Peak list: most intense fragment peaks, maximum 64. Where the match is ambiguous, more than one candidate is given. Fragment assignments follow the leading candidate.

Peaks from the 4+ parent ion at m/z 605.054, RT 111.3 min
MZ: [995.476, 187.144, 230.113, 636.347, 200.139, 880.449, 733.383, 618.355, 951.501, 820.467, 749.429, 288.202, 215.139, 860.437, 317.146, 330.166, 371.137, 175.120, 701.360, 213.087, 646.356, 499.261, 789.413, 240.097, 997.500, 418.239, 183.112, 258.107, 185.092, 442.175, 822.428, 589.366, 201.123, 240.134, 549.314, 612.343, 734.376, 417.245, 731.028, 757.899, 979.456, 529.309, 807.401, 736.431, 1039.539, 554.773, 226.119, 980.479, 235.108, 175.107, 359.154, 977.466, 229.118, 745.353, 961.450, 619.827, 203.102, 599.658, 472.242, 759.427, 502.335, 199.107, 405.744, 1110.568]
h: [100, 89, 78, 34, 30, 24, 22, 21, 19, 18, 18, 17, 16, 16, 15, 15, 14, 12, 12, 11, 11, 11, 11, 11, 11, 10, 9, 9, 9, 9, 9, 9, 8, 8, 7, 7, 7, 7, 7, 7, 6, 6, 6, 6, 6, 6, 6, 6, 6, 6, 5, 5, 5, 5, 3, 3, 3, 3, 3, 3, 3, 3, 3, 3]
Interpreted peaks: 175.120 = y1 +R, 288.202 = y2 +I, 417.245 = y3 +E, 789.413 = y6 +KED, 860.437 = y7 +A, 997.500 = y8 +H, 499.261 = y8++, 619.827 = y10++ +IQ, 701.360 = y11++ +Y, 757.899 = y12++ +L, 822.428 = y13++ +E, 980.479 = y8-NH3, 554.773 = y9-NH3++, 200.139 = a2
Proposed sequence: NLSDSEKELYIQHAKEDEIR (prob. 99%)
Mods: none
Monoisotopic mass: 2416.1870 Da
Explained intensity: 18%
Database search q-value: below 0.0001
Protein: Transcription factor A, mitochondrial (TFAM, F7FXP0)
Organism: Macaca mulatta
Observed mass: 2416.187 Da
Residues whose order the peaks leave open: N1-K7, I11-Q12, K15-D17

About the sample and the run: The study covers Macaca mulatta and Rattus norvegicus. Sample details: material: dorsolateral prefrontal cortex; time: 25.3 years of age; age group: aged; extract: heat-stable fraction, total lysate (unenriched). Digestion enzyme: trypsin. Spectra were acquired on Q Exactive.